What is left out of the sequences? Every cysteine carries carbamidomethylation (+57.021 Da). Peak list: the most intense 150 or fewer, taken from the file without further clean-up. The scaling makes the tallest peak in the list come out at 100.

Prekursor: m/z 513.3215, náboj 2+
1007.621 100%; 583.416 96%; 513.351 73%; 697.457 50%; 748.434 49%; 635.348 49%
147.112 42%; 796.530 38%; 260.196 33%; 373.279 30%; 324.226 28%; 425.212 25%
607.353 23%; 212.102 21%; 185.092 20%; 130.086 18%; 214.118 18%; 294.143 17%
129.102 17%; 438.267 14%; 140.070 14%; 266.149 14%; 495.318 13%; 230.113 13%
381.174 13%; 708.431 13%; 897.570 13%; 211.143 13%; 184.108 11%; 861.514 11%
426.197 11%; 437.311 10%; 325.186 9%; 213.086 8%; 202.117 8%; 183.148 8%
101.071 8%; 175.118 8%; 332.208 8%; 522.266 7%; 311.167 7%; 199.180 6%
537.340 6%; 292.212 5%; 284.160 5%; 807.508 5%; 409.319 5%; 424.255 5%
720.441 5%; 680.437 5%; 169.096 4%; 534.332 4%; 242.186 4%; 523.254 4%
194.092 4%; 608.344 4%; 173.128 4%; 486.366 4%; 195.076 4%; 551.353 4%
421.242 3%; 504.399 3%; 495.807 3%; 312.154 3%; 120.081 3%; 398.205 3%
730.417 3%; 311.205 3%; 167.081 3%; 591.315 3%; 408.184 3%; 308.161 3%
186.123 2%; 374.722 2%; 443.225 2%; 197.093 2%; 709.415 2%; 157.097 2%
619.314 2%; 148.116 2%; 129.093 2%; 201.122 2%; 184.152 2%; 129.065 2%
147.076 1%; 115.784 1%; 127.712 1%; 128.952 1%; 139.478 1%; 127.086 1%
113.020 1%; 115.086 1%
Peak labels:
147.112 → y1 +K
260.196 → y2 +I
373.279 → y3 +L
486.366 → y4 +I
583.416 → y5 +P
292.212 → y5++
697.457 → y6 +N
796.530 → y7 +V
897.570 → y8 +T
230.113 → b2 +QT
443.225 → b4 +VN
129.102 → y1-H2O
130.086 → y1-NH3
242.186 → y2-H2O
680.437 → y6-NH3
212.102 → b2-H2O
213.086 → b2-NH3
311.167 → b3-H2O
312.154 → b3-NH3
425.212 → b4-H2O
426.197 → b4-NH3
522.266 → b5-H2O
523.254 → b5-NH3
635.348 → b6-H2O
748.434 → b7-H2O
861.514 → b8-H2O
101.071 → a1
202.117 → a2
173.128 → internal TV-CO
183.148 → internal PI-CO
186.123 → internal VN-CO
201.122 → internal TV
211.143 → internal PI
214.118 → internal VN
324.226 → internal PIL
325.186 → internal NPI
424.255 → internal VNPI
437.311 → internal PILI
438.267 → internal NPIL
148.116 → y1 isotope
184.152 → internal PI-CO isotope
Proposed sequence: QTVNPILIK
Confidence: high, 99%
Other candidates: none found
Mods: none
Chemical formula: C47H84N12O13
Share of listed intensity explained: 61%
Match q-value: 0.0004
Observed mass: 1024.628 Da
Order not fixed by the main ion series: none

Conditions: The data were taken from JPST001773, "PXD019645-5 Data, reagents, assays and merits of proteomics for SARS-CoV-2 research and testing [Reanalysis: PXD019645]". The sample was digested using trypsin. The instrument used was Orbitrap Fusion Lumos.